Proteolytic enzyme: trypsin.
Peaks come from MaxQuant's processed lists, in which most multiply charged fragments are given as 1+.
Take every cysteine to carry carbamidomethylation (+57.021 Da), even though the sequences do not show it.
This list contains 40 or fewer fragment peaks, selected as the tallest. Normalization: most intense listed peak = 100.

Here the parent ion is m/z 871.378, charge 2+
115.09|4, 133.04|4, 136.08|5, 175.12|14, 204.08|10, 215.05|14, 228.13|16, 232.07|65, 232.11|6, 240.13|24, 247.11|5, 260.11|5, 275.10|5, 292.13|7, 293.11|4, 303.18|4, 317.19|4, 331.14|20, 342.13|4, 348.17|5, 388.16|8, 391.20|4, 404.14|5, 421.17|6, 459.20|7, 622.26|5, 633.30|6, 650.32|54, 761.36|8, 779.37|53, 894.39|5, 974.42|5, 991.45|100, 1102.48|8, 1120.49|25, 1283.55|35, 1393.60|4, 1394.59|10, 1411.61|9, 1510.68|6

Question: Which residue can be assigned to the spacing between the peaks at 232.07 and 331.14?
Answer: For a gap of 99.07, the match is valine (V), with residue mass 99.07.

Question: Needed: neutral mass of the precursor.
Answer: The expression (m/z − 1.00728) × 2 evaluates to 1740.741 Da.

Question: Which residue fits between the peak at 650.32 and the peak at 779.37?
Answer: The interval measures 129.05 and matches glutamate (E), residue mass 129.04.

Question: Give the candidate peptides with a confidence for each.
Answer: ACVQYEPDEPSYQR, probability 99%

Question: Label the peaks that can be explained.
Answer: 175.12 (y1 +R); 303.18 (y2 +Q); 650.32 (y5 +PSY); 779.37 (y6 +E); 894.39 (y7 +D); 991.45 (y8 +P); 1120.49 (y9 +E); 1283.55 (y10 +Y); 1411.61 (y11 +Q); 1510.68 (y12 +V); 232.07 (b2 +AC); 331.14 (b3 +V); 459.20 (b4 +Q); 622.26 (b5 +Y); 633.30 (y5-NH3); 761.36 (y6-H2O); 974.42 (y8-NH3); 1102.48 (y9-H2O); 1393.60 (y11-H2O); 1394.59 (y11-NH3); 204.08 (a2); 228.13 (VQ internal); 260.11 (CV internal); 275.10 (YE-H2O internal); 292.13 (QY internal); 293.11 (YE internal); 342.13 (EPD internal); 388.16 (CVQ internal); 391.20 (VQY internal); 421.17 (QYE internal); 133.04 (imm. C(cam)); 136.08 (imm. Y)

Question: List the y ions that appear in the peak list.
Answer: y1, y2, y5, y6, y7, y8, y9, y10, y11 and y12.

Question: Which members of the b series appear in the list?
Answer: b2, b3, b4 and b5.